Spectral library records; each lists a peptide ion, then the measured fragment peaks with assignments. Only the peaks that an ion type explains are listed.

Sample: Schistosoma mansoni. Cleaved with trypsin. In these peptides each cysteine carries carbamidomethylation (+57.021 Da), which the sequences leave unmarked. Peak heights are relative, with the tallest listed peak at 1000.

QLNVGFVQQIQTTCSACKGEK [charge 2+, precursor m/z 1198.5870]
1382.6289 ... 1000 <y12>
1141.4984 ... 920 <y10>
1269.5612 ... 897 <y11>
356.1927 ... 890 <b3>
495.2562 ... 811 <b5-NH3>
339.1666 ... 717 <b3-NH3>
1737.8260 ... 633 <y15>
1941.9094 ... 596 <y17>
1621.7151 ... 586 <y14-NH3>
1040.4452 ... 555 <y9>
1252.5244 ... 521 <y11-NH3>
642.3268 ... 438 <b6-NH3>
242.1506 ... 379 <b2>
1493.6653 ... 375 <y13-NH3>
438.2357 ... 359 <b4-NH3>
939.4017 ... 359 <y8>
621.3054 ... 339 <y5>
333.1780 ... 307 <y3>
779.3723 ... 301 <y7>
1639.7466 ... 234 <y14+i>
338.1820 ... 192 <b3-H2O>
461.2729 ... 190 <y4>
1924.8876 ... 190 <y17-NH3>
257.1250 ... 185 <internal QQ>
1638.7554 ... 183 <y14>
228.1345 ... 173 <internal LN>
225.1236 ... 166 <b2-NH3>
741.3976 ... 159 <b7-NH3>
1110.6010 ... 155 <b10-NH3>
659.3505 ... 152 <b6>
437.2526 ... 152 <b4-H2O>
214.1553 ... 124 <a2>
186.1241 ... 120 <internal KG>
304.1658 ... 112 <internal VGF>
214.1186 ... 111 <internal NV>
370.2106 ... 97 <internal QQI>
512.2825 ... 86 <b5>
494.2713 ... 73 <b5-H2O>
Confidence in the match: very high, 99%

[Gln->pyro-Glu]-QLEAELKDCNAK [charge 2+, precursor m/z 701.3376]
129.1025 ... 1000 <y1-H2O>
147.1126 ... 849 <y1>
354.1662 ... 694 <b3>
735.3441 ... 657 <y6>
607.2499 ... 514 <y5>
848.4274 ... 512 <y7>
225.1234 ... 416 <b2>
102.0553 ... 415 <imm E>
130.0865 ... 413 <y1-NH3>
425.2025 ... 409 <b4>
197.1284 ... 346 <a2>
492.2239 ... 344 <y4>
1048.5035 ... 290 <y9>
977.4675 ... 285 <y8>
554.2439 ... 128 <b5>
218.1501 ... 121 <y2>
1184.5232 ... 87 <b10>
910.4478 ... 84 <b8>
1070.4792 ... 71 <b9>
326.1700 ... 70 <a3>
717.3273 ... 70 <y6-H2O>
207.1128 ... 57 <b2-H2O>
330.1290 ... 45 <internal EAE>
Confidence in the match: very high, 99%